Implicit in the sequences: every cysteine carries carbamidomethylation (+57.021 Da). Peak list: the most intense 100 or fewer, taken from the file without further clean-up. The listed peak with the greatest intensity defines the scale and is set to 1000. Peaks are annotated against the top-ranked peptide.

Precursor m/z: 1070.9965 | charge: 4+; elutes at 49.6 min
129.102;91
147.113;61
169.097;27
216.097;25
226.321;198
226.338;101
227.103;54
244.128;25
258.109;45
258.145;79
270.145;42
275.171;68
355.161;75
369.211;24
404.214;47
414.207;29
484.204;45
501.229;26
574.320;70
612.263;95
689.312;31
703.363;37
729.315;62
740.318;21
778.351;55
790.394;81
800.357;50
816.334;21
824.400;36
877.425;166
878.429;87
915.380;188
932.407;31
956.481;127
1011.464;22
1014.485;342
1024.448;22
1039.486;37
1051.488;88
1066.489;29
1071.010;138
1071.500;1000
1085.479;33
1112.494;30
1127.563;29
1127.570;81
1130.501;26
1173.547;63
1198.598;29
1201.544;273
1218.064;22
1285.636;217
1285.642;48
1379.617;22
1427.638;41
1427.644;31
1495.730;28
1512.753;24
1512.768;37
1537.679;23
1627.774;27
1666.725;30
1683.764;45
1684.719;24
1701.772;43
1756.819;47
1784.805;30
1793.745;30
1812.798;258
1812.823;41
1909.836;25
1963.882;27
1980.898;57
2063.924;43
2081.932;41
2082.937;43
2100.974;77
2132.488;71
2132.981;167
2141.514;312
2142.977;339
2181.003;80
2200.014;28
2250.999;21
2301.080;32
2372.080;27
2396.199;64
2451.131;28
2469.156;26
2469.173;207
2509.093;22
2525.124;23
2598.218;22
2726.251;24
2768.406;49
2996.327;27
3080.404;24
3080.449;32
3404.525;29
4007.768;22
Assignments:
  129.10 y1-H2O
  147.11 y1
  169.10 internal AP
  216.10 internal SQ
  227.10 internal PE
  244.13 internal DK
  258.11 b2
  258.15 y2-NH3
  270.15 internal PAT
  275.17 y2
  355.16 internal PEQ
  369.21 internal PATV
  404.21 y3
  414.21 b3
  484.20 internal PEQE
  574.32 y5
  612.26 internal PEQEQ
  703.36 y6
  729.32 b6
  778.35 b14^2+
  790.39 y7
  800.36 b7
  877.43 y8
  878.43 y8 13C
  915.38 b8
  1014.49 y9
  1066.49 prec-H2O^4+
  1112.49 b10-H2O
  1127.57 y10
  1130.50 b10
  1173.55 a11
  1198.60 y11
  1201.54 b11
  1285.64 y12
  1427.64 b13
  1427.64 y26^2+
  1495.73 y14-NH3
  1512.77 y14
  1537.68 b14-H2O
  1627.77 y15
  1666.73 b15-H2O
  1683.76 y31^2+
  1684.72 b15
  1756.82 y16
  1784.81 a16
  1812.80 b16
  1909.84 b17
  1963.88 b18-NH3
  1980.90 b18
  2063.92 b19-H2O
  2081.93 b19
  2082.94 b19 13C
  2100.97 y19
  2181.00 b20
  2200.01 y20
  2251.00 b21-NH3
  2301.08 y21
  2372.08 y22
  2451.13 y23-H2O
  2469.17 y23
  2525.12 b23
  2726.25 y25
  2996.33 b27
  3080.45 y28
  3404.53 b31
Suggested sequence: EQRGEEADKSAPEQEQPATVSQEEDQVSAIHSSEGLEQK
Posterior probability: 0.99
Mods: none
Molecular formula: C174H278N52O74
Monoisotopic mass: 4279.9589 Da
Mass error: -0.5 ppm
Matched intensity: 56%
Backbone bonds with an ion: 29 of 38
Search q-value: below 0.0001
Precursor neutral mass: 4279.957 Da
Residues the ladder does not order: E1-Q2, G4-E6, K9-S10, P12-E13, S21-E23, Q26-V27, G35-L36

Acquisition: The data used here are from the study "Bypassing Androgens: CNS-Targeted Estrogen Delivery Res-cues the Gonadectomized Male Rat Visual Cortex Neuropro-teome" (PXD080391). Taxon: Rattus norvegicus. Conditions of this sample: strain: Brown Norway; material: visual cortex; treatment: orchiectomy. The proteins underwent trypsin digestion. The instrument in this experiment was Orbitrap Exploris 480.